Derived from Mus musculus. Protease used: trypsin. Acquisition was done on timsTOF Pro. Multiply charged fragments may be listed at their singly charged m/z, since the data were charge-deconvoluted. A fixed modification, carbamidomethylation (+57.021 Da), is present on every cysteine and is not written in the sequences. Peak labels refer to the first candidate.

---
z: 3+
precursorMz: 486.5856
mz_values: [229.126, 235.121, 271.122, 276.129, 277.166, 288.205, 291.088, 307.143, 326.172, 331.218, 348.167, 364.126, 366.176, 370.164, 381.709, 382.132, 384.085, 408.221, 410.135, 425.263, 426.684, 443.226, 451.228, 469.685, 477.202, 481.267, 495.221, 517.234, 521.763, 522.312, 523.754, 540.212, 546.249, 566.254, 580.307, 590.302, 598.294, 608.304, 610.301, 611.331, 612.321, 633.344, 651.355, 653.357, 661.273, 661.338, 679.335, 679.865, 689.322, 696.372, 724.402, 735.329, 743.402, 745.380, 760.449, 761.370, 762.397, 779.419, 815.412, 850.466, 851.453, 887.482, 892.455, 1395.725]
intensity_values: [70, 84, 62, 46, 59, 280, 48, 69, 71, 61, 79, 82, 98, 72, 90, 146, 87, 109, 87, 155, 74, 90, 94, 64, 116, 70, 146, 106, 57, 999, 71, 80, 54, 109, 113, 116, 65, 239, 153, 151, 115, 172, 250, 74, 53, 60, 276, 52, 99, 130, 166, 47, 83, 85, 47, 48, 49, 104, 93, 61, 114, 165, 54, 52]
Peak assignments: int. PH = 235.121, y2+ = 288.205, b3-H2O+ = 348.167, b3+ = 366.176, y3+ = 425.263, int. HELA = 451.228, b4-H2O+ = 477.202, b4+ = 495.221, y4+ = 522.312, a5+ = 580.307, b5-H2O+ = 590.302, b5+ = 608.304, y5-H2O+ = 633.344, y5+ = 651.355, b6-H2O+ = 661.338, b6+ = 679.335, y6-NH3+ = 762.397, y6+ = 779.419, y7+ = 850.466
Top hit: LDHELAQEPHLR (99%)
PTMs: none
Precursor mass error: -5.0 ppm
Bonds covered: 8 of 11
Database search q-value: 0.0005
Species: Mus musculus